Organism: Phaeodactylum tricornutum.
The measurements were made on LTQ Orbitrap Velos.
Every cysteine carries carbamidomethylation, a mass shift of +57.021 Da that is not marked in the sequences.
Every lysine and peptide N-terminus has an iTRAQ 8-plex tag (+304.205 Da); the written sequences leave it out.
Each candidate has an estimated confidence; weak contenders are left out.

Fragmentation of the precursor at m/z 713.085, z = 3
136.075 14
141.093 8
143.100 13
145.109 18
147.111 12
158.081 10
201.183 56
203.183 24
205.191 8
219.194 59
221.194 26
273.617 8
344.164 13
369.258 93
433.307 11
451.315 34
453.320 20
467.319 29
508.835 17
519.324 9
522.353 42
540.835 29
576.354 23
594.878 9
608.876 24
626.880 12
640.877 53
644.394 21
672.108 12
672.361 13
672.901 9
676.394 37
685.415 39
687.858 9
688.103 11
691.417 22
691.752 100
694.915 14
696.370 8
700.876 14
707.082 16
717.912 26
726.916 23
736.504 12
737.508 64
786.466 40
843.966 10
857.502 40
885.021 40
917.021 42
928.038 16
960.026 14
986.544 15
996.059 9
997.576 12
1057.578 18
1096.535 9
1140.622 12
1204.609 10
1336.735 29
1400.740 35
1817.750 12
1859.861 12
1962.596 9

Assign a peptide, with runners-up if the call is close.
- KPVM[Oxidation]AEATYAK - very high, 99%

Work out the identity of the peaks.
451.315: y1+
522.353: y2+
685.415: y3+
786.466: y4+
857.502: y5+
986.544: y6+
1057.578: y7+
1204.609: y8+
1400.740: y10+
700.876: y10++
737.508: b1+
369.258: b1++
467.319: b3++
540.835: b4++
576.354: b5++
640.877: b6++
676.394: b7++
726.916: b8++
843.966: b10++
433.307: y1-H2O+
1140.622: y8-CH4SO+
1336.735: y10-CH4SO+
717.912: b8-H2O++
691.752: precursor-CH4SO+++
707.082: precursor-H2O+++
344.164: PVM[Oxidation] internal
136.075: immonium Y

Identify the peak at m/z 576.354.
Assignment for m/z 576.354: b5++, i.e. the first 5 residues (KPVMA), charge 2+.